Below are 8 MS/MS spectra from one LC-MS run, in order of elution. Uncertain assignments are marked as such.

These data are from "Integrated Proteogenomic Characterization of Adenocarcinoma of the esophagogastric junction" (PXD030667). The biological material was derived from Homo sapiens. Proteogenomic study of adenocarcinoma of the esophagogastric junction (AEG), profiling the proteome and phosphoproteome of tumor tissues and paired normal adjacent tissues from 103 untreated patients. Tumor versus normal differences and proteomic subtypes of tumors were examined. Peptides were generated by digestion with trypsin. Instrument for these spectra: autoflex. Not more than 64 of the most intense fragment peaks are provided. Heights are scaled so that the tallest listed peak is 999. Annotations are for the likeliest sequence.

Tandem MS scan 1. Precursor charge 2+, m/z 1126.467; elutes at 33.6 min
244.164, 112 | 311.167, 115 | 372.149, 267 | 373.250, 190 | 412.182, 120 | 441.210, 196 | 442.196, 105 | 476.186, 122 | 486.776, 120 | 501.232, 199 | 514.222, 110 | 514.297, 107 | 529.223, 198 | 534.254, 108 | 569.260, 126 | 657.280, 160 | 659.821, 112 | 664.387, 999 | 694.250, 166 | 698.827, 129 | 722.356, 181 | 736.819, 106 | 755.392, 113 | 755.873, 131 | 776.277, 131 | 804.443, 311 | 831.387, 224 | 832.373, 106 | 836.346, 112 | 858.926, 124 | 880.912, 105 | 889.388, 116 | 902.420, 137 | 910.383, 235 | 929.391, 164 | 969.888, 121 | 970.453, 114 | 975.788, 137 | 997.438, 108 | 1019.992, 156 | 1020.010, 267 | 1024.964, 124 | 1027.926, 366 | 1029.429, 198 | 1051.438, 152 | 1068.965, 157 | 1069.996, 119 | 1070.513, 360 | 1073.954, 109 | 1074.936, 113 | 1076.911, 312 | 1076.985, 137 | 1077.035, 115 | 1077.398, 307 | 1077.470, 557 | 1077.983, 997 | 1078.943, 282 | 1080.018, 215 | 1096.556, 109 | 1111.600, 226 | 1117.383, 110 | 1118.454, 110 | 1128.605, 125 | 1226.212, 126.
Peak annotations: y3 +VVR = 373.250 | y6 +PGH = 664.387 | y7 +S[+79.9663] = 831.387 | y8 +A = 902.420 | y10 +PA = 1070.513 | b6 = 529.223 | b7 +Q = 657.280 | y8-H3PO4 = 804.443 | b10-H2O = 910.383 | a6 = 501.232 | precursor-H3PO4²⁺ = 1077.470 | int GAQD = 372.149
First choice: GDDLGAQDGVSS[+79.9663]PAAS[+79.9663]PGHVVR
Assignment confidence: 0.85
PTMs: phosphorylation on S12 and phosphorylation on S16
Molecular formula: C86H140N28O39P2
Bond coverage: 7 of 21
Neutral mass: 2250.919 Da

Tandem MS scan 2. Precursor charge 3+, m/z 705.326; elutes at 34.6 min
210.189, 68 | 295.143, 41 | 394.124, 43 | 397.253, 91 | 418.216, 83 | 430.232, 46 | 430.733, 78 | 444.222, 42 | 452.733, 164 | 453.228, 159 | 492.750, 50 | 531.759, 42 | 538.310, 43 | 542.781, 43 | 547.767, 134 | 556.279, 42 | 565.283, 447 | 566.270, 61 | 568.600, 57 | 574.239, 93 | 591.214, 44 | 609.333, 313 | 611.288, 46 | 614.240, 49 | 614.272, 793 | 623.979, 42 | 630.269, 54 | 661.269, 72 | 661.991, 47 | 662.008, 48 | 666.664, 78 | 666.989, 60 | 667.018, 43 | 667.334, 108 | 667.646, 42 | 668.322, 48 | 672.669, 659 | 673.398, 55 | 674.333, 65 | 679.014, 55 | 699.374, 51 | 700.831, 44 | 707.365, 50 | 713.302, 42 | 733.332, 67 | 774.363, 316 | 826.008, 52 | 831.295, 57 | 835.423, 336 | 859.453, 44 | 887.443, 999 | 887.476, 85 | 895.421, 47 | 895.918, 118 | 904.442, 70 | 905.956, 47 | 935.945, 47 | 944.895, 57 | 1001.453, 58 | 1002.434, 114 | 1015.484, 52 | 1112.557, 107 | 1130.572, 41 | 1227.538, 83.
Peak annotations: y3 +LHK = 397.253 | y5 +PD = 609.333 | y7 +PE = 835.423 | y7²⁺ = 418.216 | y8 +S[+79.9663] = 1002.434 | y10 +PQ = 1227.538 | y10²⁺ = 614.272 | b5 = 611.288 | b6 +Y = 774.363 | b7 +I = 887.443 | b7²⁺ = 444.222 | b8²⁺ +P = 492.750 | b9 +Q = 1112.557 | y8-H3PO4 = 904.442 | y8-H3PO4²⁺ = 452.733 | y10-H3PO4²⁺ = 565.283 | y15-H3PO4²⁺ = 895.421 | b9-H2O²⁺ = 547.767 | precursor-H3PO4³⁺ = 672.669 | int HC[+57.0215]YI = 574.239
First choice: LISHC[+57.0215]YIPQS[+79.9663]PEPDLHK
Assignment confidence: 0.99
PTMs: carbamidomethylation on C5 and phosphorylation on S10
Molecular formula: C91H141N24O30PS
Bond coverage: 8 of 16
Neutral mass: 2112.956 Da

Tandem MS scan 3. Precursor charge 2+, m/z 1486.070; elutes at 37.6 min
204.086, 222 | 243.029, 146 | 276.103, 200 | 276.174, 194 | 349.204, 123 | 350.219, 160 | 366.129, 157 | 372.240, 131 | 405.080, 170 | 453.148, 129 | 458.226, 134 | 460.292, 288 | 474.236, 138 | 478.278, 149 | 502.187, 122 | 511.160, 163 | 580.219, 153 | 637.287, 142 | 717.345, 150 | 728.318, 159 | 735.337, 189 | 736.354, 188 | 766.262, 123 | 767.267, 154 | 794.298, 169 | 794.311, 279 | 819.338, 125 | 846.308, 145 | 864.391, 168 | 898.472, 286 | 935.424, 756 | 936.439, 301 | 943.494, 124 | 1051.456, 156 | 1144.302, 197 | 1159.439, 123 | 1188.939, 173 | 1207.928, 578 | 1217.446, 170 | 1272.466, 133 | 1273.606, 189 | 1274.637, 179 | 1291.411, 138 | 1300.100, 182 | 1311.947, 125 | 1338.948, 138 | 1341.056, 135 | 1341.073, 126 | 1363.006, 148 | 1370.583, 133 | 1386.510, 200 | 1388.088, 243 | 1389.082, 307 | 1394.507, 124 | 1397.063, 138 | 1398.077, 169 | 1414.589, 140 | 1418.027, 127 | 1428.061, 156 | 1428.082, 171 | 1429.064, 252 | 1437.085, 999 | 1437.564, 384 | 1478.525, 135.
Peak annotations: y3 +TTK = 349.204 | y6 +EEQ = 735.337 | y7 +E = 864.391 | y8 +A = 935.424 | y10 +S[+79.9663]D = 1217.446 | b4 = 460.292 | b8 = 898.472 | b22²⁺ = 1311.947 | y6-H2O = 717.345 | b13-NH3²⁺ = 728.318 | precursor-H3PO4²⁺ = 1437.085
First choice: ALFKPPEDSQDDES[+79.9663]DS[+79.9663]DAEEEQTTK
Assignment confidence: 0.65
Alternatives: ALFKPPEDS[+79.9663]QDDESDS[+79.9663]DAEEEQTTK, probability 0.20; ALFKPPEDS[+79.9663]QDDES[+79.9663]DSDAEEEQTTK, probability 0.05
The site of the modification is ambiguous.
Neutral mass: 2970.125 Da

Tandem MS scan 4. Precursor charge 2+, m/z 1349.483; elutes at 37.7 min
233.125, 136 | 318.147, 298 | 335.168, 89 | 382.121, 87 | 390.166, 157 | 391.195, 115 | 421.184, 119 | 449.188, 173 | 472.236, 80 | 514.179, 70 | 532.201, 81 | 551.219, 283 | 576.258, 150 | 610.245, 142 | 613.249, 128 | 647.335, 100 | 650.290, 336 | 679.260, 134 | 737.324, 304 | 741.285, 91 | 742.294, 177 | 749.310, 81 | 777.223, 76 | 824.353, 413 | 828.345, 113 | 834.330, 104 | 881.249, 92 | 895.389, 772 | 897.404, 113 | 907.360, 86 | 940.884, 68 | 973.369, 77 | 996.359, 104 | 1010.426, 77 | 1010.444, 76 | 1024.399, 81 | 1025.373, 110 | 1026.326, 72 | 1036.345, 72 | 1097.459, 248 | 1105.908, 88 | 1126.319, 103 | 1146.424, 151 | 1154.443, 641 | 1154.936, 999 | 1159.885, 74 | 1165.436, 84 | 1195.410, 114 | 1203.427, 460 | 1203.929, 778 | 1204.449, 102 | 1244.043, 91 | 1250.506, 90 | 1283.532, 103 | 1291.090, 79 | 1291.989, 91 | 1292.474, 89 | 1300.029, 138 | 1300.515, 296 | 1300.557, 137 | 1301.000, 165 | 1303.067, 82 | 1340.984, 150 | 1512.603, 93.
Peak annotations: y3 +SER = 391.195 | y4 +C[+57.0215] = 551.219 | y5 +V = 650.290 | y6 +S = 737.324 | y7 +S = 824.353 | y8 +A = 895.389 | y9 +D = 1010.426 | y10 +S = 1097.459 | y14 = 1512.603 | y21²⁺ = 1203.427 | b3 +YEP = 390.166 | b5 +YG = 610.245 | b6 +M = 741.285 | y18-NH3²⁺ = 1036.345 | y19-H3PO4²⁺ = 1024.399 | y20-H3PO4²⁺ = 1105.908 | y21-H3PO4²⁺ = 1154.443 | b8-H3PO4 = 973.369 | precursor-H3PO4²⁺ = 1300.515 | precursor-NH3²⁺ = 1340.984 | int PYG = 318.147 | int PYGM = 449.188 | y21-H3PO4²⁺ M+1 = 1154.936 | y21²⁺ M+1 = 1203.929
First choice: YEPYGMYS[+79.9663]DDDANSDASSVC[+57.0215]SER
Assignment confidence: 0.95
PTMs: phosphorylation on S8 and carbamidomethylation on C20
Molecular formula: C106H153N28O49PS2
Bond coverage: 13 of 22
Neutral mass: 2696.951 Da

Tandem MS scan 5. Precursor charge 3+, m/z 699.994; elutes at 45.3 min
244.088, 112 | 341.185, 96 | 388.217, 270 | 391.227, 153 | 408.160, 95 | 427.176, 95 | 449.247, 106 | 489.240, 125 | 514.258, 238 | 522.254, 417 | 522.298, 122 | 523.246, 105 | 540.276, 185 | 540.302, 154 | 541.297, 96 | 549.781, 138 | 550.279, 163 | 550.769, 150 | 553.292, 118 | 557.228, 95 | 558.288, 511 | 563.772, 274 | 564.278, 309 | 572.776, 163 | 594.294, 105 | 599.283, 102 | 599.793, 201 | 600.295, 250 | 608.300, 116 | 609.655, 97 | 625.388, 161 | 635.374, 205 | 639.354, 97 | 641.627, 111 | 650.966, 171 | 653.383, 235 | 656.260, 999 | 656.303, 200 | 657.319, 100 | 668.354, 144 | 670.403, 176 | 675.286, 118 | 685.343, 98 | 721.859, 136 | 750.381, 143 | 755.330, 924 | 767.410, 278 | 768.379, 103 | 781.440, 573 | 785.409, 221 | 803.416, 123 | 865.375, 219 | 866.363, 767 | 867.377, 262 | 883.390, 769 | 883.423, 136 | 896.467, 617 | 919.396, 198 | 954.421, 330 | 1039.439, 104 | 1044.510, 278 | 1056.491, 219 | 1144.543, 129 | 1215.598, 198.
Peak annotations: y4 = 388.217 | y6 +TS[+79.9663] = 656.260 | y7 +V = 755.330 | y8 +Q = 883.390 | y9 +A = 954.421 | b5 = 540.302 | b6 +I = 653.383 | b7 +Q = 781.440 | b8 +D = 896.467 | b10 +M[+15.9949]T = 1144.543 | b11 +A = 1215.598 | y6-H3PO4 = 558.288 | y8-H3PO4 = 785.409 | y8-H2O = 865.375 | y8-NH3 = 866.363 | b6-H2O = 635.374 | a6 = 625.388 | int PEISIQ = 668.354
First choice: IPEISIQDM[+15.9949]TAQVTS[+79.9663]PSGK
Assignment confidence: 0.95
PTMs: oxidation on M9 and phosphorylation on S15
Molecular formula: C85H145N22O35PS
Bond coverage: 9 of 18
Neutral mass: 2096.960 Da

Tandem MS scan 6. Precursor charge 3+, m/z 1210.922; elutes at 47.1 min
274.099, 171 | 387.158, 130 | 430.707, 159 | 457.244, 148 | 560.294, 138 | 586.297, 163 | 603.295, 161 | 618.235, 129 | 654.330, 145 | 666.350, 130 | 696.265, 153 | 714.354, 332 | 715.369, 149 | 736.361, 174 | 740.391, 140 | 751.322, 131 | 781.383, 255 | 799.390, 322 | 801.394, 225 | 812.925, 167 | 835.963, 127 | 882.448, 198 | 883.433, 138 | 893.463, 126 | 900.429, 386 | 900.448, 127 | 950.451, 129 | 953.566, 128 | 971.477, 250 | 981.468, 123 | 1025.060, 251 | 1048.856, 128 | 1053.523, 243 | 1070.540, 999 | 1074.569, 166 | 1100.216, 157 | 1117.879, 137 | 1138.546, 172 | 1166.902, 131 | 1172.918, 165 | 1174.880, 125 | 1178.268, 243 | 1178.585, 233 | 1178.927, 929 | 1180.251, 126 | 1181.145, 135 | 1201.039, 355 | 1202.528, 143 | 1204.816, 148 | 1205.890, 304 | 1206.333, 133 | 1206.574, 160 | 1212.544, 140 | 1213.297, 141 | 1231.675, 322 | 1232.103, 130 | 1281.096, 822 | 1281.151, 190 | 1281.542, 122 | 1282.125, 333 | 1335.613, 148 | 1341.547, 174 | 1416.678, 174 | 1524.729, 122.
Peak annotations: y5 = 560.294 | y7 +PG = 714.354 | y12 = 1231.675 | y16²⁺ = 835.963 | y24²⁺ = 1281.096 | y27²⁺ +TAV = 1416.678 | b4 = 457.244 | b7 +QDV = 799.390 | b8 +T = 900.448 | b9 +A = 971.477 | b10 +V = 1070.540 | y21-H3PO4²⁺ = 1074.569 | y24-H3PO4²⁺ = 1232.103 | b7-H2O = 781.383 | b8-H2O = 882.448 | b8-NH3 = 883.433 | b10-NH3 = 1053.523 | precursor-H3PO4³⁺ = 1178.268
First choice: SLQQQDVTAVPMSPSSHS[+79.9663]PEGRPPPLLPGGPVC[+57.0215]K
Assignment confidence: 0.55
Alternatives: SLQQQDVTAVPMSPSS[+79.9663]HSPEGRPPPLLPGGPVC[+57.0215]K, probability 0.15; SLQQQDVTAVPMSPS[+79.9663]SHSPEGRPPPLLPGGPVC[+57.0215]K, probability 0.10; SLQQQDVTAVPMS[+79.9663]PSSHSPEGRPPPLLPGGPVC[+57.0215]K, probability 0.10
The site of the modification is ambiguous.
Neutral mass: 3629.744 Da

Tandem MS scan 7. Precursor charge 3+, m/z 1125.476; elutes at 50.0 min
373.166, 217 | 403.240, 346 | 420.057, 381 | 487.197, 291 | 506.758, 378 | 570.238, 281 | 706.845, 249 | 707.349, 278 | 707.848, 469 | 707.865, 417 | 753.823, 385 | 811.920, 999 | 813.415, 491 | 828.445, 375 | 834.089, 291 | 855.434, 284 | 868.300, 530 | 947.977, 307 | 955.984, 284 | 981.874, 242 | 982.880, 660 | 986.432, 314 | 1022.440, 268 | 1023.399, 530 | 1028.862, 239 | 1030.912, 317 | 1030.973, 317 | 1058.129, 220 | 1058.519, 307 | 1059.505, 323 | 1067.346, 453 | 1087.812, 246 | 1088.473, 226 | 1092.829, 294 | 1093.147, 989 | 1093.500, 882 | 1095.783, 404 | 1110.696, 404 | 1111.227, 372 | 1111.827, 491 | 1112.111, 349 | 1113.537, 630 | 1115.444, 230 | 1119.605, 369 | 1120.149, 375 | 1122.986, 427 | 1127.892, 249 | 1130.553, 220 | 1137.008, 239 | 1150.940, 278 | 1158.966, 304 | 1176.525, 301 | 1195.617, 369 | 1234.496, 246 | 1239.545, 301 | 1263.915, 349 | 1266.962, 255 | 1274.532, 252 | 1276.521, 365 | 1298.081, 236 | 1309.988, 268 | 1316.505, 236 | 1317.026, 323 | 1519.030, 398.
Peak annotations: y7 = 828.445 | y9 +DD = 1058.519 | y13²⁺ = 706.845 | y15²⁺ +PL = 811.920 | y19²⁺ = 1030.973 | b18²⁺ = 981.874 | b22²⁺ = 1158.966 | b16-NH3²⁺ = 868.300 | precursor-H3PO4³⁺ = 1092.829 | y13²⁺ M+1 = 707.349 | y13²⁺ M+2 = 707.848
First choice: VDGETAS[+79.9663]DSESRAES[+79.9663]APLPVSADDTPEVLNR
Assignment confidence: 0.10
Alternatives: VDGETAS[+79.9663]DSES[+79.9663]RAESAPLPVSADDTPEVLNR, probability 0.10; VDGETAS[+79.9663]DS[+79.9663]ESRAESAPLPVSADDTPEVLNR, probability 0.10; VDGET[+79.9663]ASDSESRAES[+79.9663]APLPVSADDTPEVLNR, probability 0.05
The site of the modification is ambiguous.
Neutral mass: 3373.406 Da

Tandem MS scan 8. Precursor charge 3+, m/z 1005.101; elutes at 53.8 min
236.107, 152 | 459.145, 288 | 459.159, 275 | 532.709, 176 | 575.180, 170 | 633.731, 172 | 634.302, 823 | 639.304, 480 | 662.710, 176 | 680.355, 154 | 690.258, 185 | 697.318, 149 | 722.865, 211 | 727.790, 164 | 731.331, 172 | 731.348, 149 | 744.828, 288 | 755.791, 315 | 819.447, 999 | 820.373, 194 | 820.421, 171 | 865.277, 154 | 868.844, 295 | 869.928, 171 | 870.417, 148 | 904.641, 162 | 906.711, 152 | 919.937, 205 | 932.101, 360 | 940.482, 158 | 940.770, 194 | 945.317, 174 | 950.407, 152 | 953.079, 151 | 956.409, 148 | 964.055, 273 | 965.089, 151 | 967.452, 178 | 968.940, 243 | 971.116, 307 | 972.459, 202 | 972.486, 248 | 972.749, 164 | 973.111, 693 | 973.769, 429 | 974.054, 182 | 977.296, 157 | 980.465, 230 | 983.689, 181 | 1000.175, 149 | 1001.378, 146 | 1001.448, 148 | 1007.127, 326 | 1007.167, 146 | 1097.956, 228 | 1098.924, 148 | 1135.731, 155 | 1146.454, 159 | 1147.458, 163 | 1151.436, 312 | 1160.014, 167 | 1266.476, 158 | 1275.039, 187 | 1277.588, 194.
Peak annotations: y7 = 819.447 | y11 = 1277.588 | y11²⁺ = 639.304 | b10 = 1151.436 | b11 +D = 1266.476 | b11²⁺ = 633.731 | b15²⁺ = 868.844 | b20²⁺ = 1146.454 | y13-NH3²⁺ = 744.828 | precursor-H3PO4³⁺ = 972.459
First choice: VGHM[+15.9949]S[+79.9663]SVELDDELLDPDMDPPHPFPK
Assignment confidence: 0.35
Alternatives: VGHM[+15.9949]SS[+79.9663]VELDDELLDPDMDPPHPFPK, probability 0.25
The site of the modification is ambiguous.
Neutral mass: 3012.281 Da